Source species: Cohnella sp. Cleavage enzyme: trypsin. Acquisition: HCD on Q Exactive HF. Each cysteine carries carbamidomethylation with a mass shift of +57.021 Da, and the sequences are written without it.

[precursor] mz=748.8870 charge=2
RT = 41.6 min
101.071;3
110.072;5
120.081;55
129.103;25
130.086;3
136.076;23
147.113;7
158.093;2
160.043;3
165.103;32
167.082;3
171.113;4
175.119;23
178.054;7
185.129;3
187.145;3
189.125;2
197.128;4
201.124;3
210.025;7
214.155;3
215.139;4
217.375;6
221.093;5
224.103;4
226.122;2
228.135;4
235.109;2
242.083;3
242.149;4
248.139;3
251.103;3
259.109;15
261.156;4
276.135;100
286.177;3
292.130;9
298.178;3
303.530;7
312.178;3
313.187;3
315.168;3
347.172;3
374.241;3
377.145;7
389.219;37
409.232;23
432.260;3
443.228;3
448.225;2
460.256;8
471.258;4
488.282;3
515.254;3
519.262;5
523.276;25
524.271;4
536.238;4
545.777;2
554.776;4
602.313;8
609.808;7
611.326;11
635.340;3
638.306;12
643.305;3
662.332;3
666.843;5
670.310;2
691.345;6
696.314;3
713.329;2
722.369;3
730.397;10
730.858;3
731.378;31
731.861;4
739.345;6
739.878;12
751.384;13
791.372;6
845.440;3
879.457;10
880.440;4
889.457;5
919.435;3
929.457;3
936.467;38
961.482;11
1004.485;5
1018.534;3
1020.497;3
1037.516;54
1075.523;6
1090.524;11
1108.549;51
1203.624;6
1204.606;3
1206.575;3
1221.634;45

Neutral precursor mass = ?
By the relation M = (m/z − 1.00728) × 2, M is 1495.759 Da.

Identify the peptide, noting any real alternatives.
FQLATGQLDNPHR (prob. 99%)

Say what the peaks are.
101.071 -> imm Q, 110.072 -> imm H, 120.081 -> imm F, 158.093 -> y1-NH3, 175.119 -> y1, 185.129 -> internal-LA, 214.155 -> internal-QL-CO, 242.149 -> internal-QL, 248.139 -> a2, 259.109 -> b2-NH3, 276.135 -> b2, 286.177 -> internal-LAT, 312.178 -> y2, 313.187 -> internal-QLA, 389.219 -> b3, 409.232 -> y3, 432.260 -> a4, 443.228 -> b4-NH3, 460.256 -> b4, 519.262 -> y9++, 523.276 -> y4, 545.777 -> y10-H2O++, 554.776 -> y10++, 602.313 -> y11-H2O++, 611.326 -> y11++, 638.306 -> y5, 666.843 -> y12-NH3++, 739.878 -> prec-H2O++, 751.384 -> y6, 919.435 -> y8-NH3, 936.467 -> y8, 1020.497 -> y9-NH3, 1037.516 -> y9, 1108.549 -> y10, 1203.624 -> y11-H2O, 1204.606 -> y11-NH3, 1221.634 -> y11

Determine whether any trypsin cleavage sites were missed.
None were missed.

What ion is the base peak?
m/z 276.135, ion b2, the first 2 residues (FQ), charge 1+.

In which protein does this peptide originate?
Large ribosomal subunit protein uL29 (rpmC, A0ABT6T985, Cohnella hashimotonis), residues 30 to 42.

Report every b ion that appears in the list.
b2, b3 and b4.